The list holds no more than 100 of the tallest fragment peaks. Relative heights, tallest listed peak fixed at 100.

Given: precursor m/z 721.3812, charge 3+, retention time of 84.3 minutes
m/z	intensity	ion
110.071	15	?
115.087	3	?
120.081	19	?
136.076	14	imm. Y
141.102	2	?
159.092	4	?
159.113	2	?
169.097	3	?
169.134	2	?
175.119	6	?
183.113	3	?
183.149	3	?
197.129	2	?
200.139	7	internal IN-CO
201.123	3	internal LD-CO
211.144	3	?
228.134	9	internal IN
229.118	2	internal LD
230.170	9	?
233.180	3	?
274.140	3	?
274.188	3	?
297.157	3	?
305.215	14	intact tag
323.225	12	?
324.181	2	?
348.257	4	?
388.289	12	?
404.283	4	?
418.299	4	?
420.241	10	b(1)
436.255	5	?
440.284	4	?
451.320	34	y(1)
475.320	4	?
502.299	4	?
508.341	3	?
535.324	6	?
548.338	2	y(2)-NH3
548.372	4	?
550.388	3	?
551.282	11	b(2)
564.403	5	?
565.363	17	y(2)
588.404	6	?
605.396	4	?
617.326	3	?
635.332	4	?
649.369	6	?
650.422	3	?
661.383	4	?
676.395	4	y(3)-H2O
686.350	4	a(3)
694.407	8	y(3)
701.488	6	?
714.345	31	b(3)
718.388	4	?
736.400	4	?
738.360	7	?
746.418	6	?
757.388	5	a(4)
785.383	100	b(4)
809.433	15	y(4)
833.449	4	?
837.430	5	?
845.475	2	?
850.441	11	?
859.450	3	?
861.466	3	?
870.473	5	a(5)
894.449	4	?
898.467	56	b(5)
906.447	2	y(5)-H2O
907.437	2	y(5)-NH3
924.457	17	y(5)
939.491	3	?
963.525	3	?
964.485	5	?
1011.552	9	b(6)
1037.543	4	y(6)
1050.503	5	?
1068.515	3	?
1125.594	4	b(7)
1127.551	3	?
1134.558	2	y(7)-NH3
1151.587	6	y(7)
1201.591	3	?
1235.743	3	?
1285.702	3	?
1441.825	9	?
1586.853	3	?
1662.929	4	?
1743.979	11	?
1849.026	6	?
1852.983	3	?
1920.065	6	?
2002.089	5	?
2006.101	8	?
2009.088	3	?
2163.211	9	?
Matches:
1. [TMTpro]-DMYAIINLDDENK[TMTpro] (0.99)
Mods: a TMTpro tag on the N-terminus and a TMTpro tag on K13
Elemental formula: C82[13C]14H154N18[15N]4O31S
Calculated mass: 2161.1222 Da
Explained intensity: 53%
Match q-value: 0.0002
Residues whose order the peaks leave open: none

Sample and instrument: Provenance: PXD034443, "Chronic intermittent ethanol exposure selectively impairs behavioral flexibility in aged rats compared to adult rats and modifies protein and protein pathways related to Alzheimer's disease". Taxonomy: Rattus norvegicus. Digest: trypsin. The instrument used was Q Exactive HF.